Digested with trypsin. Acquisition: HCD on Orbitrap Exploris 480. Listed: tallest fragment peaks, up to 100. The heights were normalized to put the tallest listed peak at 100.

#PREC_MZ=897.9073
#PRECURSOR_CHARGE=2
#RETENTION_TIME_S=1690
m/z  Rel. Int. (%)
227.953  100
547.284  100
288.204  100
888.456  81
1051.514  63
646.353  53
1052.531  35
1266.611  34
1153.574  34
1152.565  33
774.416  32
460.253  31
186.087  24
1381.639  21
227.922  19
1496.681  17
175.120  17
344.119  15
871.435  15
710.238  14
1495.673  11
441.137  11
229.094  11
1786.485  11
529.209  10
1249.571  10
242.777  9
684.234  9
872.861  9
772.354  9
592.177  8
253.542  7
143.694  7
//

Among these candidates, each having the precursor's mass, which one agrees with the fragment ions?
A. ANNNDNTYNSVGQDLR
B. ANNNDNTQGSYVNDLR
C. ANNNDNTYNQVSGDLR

The answer is C, ANNNDNTYNQVSGDLR.

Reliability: 99%
What each peak is: y(1) = 175.120 | y(2) = 288.204 | y(4) = 460.253 | y(5) = 547.284 | y(6) = 646.353 | y(7) = 774.416 | y(8) = 888.456 | y(9) = 1051.514 | y(10) = 1152.565 | y(11) = 1266.611 | y(12) = 1381.639 | y(13) = 1495.673 | b(2) = 186.087 | y(8)-NH3 = 871.435 | int NN = 229.094 | int NND = 344.119 | y(10)+i = 1153.574 | y(13)+i = 1496.681